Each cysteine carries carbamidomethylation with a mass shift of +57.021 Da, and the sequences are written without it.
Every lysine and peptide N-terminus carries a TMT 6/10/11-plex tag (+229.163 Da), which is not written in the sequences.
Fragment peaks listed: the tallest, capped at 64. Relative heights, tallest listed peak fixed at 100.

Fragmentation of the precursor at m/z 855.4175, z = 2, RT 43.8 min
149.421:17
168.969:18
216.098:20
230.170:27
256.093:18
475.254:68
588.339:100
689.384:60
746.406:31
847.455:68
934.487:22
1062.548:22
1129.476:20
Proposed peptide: NMITGTSQADCAVL
Certainty: near certain
PTMs: only the fixed ones
Precursor error: -7.2 ppm
Share of listed intensity explained: 85%
Bonds covered: 7 of 13
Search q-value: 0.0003
Neutral mass: 1708.820 Da
Specificity: one end was not made by the enzyme
Explained peaks: 475.254 b2, 588.339 b3, 689.384 b4, 746.406 b5, 847.455 b6, 934.487 b7, 1062.548 b8, 216.098 internal-SQ, 230.170 tag ion

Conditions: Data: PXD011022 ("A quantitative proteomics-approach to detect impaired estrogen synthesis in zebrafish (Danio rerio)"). The sample under study is from Danio rerio. Zebrafish were exposed for 21 days to the aromatase inhibitor fadrozole at 0, 0.1, 1 and 10 µg/L in a fish short-term reproduction assay to link aromatase inhibition with reproductive effects. Liver and gonad proteomes of each sex were quantified by TMT-6plex, with the dose groups and replicates pooled into one multiplexed run per tissue. Sample details: material: testis; time: 21 days exposure. The proteins had been digested by trypsin. Measurements were performed with Q Exactive as the instrument.